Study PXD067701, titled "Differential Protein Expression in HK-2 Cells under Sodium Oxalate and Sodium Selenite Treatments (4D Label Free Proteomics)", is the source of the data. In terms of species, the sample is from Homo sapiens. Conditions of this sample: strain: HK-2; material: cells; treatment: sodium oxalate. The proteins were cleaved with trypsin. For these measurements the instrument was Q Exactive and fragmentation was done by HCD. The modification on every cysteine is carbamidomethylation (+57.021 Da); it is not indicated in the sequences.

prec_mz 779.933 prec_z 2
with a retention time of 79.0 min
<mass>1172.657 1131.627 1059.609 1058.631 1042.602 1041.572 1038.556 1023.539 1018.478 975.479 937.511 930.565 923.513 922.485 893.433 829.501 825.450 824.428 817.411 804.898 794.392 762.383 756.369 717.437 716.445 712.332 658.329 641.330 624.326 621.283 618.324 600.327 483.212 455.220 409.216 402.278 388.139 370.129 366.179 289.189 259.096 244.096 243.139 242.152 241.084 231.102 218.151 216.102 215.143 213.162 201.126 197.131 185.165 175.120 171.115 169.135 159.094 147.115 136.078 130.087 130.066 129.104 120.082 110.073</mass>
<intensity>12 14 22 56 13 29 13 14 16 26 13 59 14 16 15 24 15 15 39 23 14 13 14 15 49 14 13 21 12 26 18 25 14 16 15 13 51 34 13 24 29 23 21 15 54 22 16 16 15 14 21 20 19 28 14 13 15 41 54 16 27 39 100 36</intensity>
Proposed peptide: EEEIQTLSQVLAAK 99%
Modified residues: none
Chemical formula: C67H115N17O25
Cleavages seen: 10 of 13
From protein: Tumor protein D52 (TPD52, P55327)
Location: 87-100
Protein's organism: Homo sapiens
Precursor neutral mass: 1557.851 Da
Residues whose order the peaks leave open: S8-V10
Interpreted peaks: y1 = 147.12; y2 = 218.15; y3 = 289.19; y4 = 402.28; y7 = 716.45; y8 = 829.50; y9 = 930.57; y10 = 1058.63; b2 = 259.10; b3 = 388.14; y1-H2O = 129.10; y1-NH3 = 130.09; y2-NH3 = 201.13; b2-H2O = 241.08; b3-H2O = 370.13; b4-H2O = 483.21; b6-H2O = 712.33; a2 = 231.10